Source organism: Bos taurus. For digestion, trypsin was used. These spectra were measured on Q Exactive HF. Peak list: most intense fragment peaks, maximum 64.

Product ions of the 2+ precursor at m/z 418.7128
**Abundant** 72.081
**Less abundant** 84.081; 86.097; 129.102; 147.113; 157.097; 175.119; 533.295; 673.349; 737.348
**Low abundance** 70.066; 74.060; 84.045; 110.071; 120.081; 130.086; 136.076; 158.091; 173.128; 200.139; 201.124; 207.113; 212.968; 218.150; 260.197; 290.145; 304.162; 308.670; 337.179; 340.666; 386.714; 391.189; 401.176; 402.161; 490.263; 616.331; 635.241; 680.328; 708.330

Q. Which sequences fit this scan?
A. VGM[Oxidation]DGTLK
Estimated probability: 0.99

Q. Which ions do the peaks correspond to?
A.
72.081 → Imm-V
737.348 → y7
129.102 → a2
673.349 → y7-CH4SO
157.097 → b2
84.081 → Imm-K-NH3
147.113 → y1
533.295 → y5
86.097 → Imm-L/I
680.328 → y6
130.086 → y1-NH3
616.331 → y6-CH4SO
201.124 → y4-NH3^2+
308.670 → y6-CH4SO^2+
74.060 → Imm-T
386.714 → prec-CH4SO^2+
260.197 → y2
340.666 → y6^2+

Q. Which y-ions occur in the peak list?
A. y1, y2, y5, y6 and y7.